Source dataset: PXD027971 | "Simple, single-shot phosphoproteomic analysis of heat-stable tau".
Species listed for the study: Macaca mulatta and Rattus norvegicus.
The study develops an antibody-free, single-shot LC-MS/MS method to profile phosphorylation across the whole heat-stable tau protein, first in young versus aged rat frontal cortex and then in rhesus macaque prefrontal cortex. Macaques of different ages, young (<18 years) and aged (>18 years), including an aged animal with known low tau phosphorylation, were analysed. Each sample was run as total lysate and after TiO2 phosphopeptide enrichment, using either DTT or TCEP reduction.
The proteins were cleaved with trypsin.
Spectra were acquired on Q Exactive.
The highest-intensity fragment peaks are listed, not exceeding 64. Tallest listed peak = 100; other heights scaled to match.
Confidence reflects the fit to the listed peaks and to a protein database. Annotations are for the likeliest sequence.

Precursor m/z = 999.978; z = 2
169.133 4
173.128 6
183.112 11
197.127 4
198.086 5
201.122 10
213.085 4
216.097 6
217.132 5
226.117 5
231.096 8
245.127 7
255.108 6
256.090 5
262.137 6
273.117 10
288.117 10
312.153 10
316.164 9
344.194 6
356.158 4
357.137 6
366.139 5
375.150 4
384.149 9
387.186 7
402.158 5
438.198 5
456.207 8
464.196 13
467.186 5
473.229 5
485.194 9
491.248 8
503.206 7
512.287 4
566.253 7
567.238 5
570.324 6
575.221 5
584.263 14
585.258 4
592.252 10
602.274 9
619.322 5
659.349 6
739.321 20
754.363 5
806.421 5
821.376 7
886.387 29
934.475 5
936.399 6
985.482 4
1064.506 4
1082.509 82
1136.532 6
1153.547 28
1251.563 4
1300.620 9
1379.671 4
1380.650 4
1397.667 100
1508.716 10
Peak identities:
m/z 169.13: PV-CO internal
m/z 173.13: a2
m/z 183.11: b2-H2O
m/z 197.13: PV internal
m/z 198.09: SQ-H2O internal
m/z 201.12: b2
m/z 213.09: TE-H2O internal
m/z 216.10: SQ internal
m/z 217.13: PF-CO internal
m/z 226.12: QP internal
m/z 231.10: TE internal
m/z 245.13: PF internal
m/z 255.11: GSQ-H2O internal
m/z 262.14: y2
m/z 273.12: GSQ internal
m/z 288.12: TEG internal
m/z 312.15: b3-H2O
m/z 316.16: PFA internal
m/z 344.19: PVF internal
m/z 375.15: TEGS internal
m/z 387.19: b4
m/z 402.16: EGSQ internal
m/z 456.21: b5-H2O
m/z 464.20: y4
m/z 512.29: PFAPV internal
m/z 575.22: y5-NH3
m/z 584.26: b6-H2O
m/z 592.25: y5
m/z 602.27: b6
m/z 619.32: PVFFQ internal
m/z 659.35: PFAPVF internal
m/z 739.32: y6
m/z 754.36: y13-H2O++
m/z 886.39: y7
m/z 1064.51: y9-H2O
m/z 1082.51: y9
m/z 1153.55: y10
m/z 1300.62: y11
m/z 1380.65: y12-NH3
m/z 1397.67: y12
Leading candidate: VTEGSQPFAPVFFQSDDK
Estimated confidence: 0.99
Modified residues: none
Monoisotopic mass: 1997.9371 Da
Explained intensity: 78%
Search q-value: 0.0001
Source protein: Microtubule-associated protein 2 (Map2, P15146)